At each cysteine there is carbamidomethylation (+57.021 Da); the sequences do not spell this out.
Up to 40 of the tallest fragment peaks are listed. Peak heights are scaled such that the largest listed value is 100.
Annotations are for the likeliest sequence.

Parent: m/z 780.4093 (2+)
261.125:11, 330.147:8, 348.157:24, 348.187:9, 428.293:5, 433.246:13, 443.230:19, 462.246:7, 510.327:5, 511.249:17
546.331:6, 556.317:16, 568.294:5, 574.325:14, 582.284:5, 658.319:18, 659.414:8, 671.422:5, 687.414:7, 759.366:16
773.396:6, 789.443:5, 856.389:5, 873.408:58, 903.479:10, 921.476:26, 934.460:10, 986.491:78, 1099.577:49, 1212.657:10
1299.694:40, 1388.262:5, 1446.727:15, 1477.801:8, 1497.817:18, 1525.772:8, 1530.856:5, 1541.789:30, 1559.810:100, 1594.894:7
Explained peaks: b2 at 261.125, b3-H2O at 330.147, b3 at 348.157, y3 at 348.187, b4-H2O at 443.230, b5-CH4SO at 510.327, y4 at 511.249, a5 at 546.331, b5-H2O at 556.317, b5 at 574.325, y5 at 658.319, a6 at 659.414, b6 at 687.414, y6 at 759.366, y7-NH3 at 856.389, y7 at 873.408, y8 at 986.491, y9 at 1099.577, y11 at 1299.694, y12 at 1446.727, precursor at 1559.810
Potential peptides:
#1 LM(ox)SLIINTFYSNK - very strong, 99%
Calculated mass: 1558.8065 Da | Share of listed intensity explained: 74% | Bond coverage: 10 of 12 | Residues the ladder does not order: S11-K13

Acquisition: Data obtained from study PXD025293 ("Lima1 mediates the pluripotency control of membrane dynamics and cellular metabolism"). Derived from Mus musculus. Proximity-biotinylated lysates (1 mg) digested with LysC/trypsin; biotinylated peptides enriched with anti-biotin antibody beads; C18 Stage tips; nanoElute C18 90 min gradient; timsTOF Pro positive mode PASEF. Experimental condition: treatment: proximity-dependent biotinylation of Lima1 interactors; extract: anti-biotin antibody enrichment of biotinylated peptides. The proteins had been digested by trypsin. Instrument | timsTOF Pro. The peak lists were processed by MaxQuant, which moves fragments of known charge to their 1+ m/z.